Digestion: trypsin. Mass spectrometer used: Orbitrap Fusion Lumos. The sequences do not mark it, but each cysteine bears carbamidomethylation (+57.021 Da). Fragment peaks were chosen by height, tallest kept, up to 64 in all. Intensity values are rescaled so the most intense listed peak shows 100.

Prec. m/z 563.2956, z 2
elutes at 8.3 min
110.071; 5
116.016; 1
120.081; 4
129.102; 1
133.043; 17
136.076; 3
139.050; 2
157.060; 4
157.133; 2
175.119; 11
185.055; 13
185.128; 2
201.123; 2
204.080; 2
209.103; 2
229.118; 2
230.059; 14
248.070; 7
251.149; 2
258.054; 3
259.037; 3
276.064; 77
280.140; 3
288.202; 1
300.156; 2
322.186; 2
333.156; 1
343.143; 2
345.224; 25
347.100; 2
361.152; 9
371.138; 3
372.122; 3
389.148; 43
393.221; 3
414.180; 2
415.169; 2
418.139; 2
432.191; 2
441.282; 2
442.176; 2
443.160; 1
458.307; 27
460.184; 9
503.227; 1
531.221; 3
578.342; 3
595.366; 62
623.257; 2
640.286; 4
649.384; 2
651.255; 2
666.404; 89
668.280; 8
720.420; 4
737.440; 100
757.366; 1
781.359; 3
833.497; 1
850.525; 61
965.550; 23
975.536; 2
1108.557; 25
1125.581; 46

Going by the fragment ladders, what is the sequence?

Precursor m/z 563.2956, charge 2+, neutral mass 1124.577 Da.

y series, C-terminal end first, starting from the mass of water plus a proton (19.018):
y1 175.119: +156.101 = R
y2 288.202: +113.083 = L/I
y3 345.224: +57.022 = G
y4 458.307: +113.083 = L/I
y5 595.366: +137.059 = H
y6 666.404: +71.038 = A
y7 737.440: +71.036 = A
y8 850.525: +113.085 = L/I
y9 965.550: +115.025 = D
From the last y ion to the intact peptide (MH+): 160.03 = C(+57.02)

The b ions, taken from the N-terminus, build up from a proton (1.007):
b2 276.064: +275.057 = tentatively C(+57.02) + D, order unknown
b3 389.148: +113.084 = L/I
b4 460.184: +71.036 = A
b5 531.221: +71.037 = A
b6 668.280: +137.059 = H
b7 781.359: +113.079 = L/I
Interval from the last b ion to the full peptide (MH+ less H2O): 326.21 = a stretch that the mass alone does not identify

Spectrum assigned to CDLAAHLGLR (calc. 1124.576 Da). Note that the steps do not separate L from I.

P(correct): 99%
Interpreted peaks:
* 175.119 = y1
* 288.202 = y2
* 345.224 = y3
* 458.307 = y4
* 595.366 = y5
* 666.404 = y6
* 737.440 = y7
* 850.525 = y8
* 965.550 = y9
* 276.064 = b2
* 389.148 = b3
* 460.184 = b4
* 531.221 = b5
* 668.280 = b6
* 781.359 = b7
* 441.282 = y4-NH3
* 578.342 = y5-NH3
* 720.420 = y7-NH3
* 833.497 = y8-NH3
* 258.054 = b2-H2O
* 371.138 = b3-H2O
* 442.176 = b4-H2O
* 133.043 = a1
* 248.070 = a2
* 361.152 = a3
* 432.191 = a4
* 503.227 = a5
* 640.286 = a6
* 1125.581 = parent
* 157.133 = LA-CO internal
* 185.128 = LA internal
* 201.123 = DL-CO internal
* 209.103 = AH internal
* 229.118 = DL internal
* 251.149 = HL internal
* 280.140 = AAH internal
* 300.156 = DLA internal
* 322.186 = AHL internal
* 393.221 = LAAH internal
* 110.071 = imm. H